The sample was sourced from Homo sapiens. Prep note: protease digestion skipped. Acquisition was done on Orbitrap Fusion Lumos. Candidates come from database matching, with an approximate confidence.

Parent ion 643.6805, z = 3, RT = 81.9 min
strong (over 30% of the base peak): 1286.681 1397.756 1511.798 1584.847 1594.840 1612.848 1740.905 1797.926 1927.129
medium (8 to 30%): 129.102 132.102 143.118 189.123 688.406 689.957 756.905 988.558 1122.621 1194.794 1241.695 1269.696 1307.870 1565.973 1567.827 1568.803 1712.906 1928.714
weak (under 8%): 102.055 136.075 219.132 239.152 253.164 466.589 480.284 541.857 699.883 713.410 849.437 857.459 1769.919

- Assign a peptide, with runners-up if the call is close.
  * IRPLWRHYFQNTQGL - 0.99

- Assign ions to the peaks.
  132.10 → y1
136.08 → Imm-Y
189.12 → y2
253.16 → b2-NH3
480.28 → b7++
1122.62 → b8
1241.70 → a9
1269.70 → b9
1397.76 → b10
1511.80 → b11
1584.85 → a12
1594.84 → b12-H2O
1612.85 → b12
1712.91 → a13
1740.91 → b13
1797.93 → b14

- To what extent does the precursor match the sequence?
  Referenced to the computed m/z of 643.6796, the error is +1.4 ppm.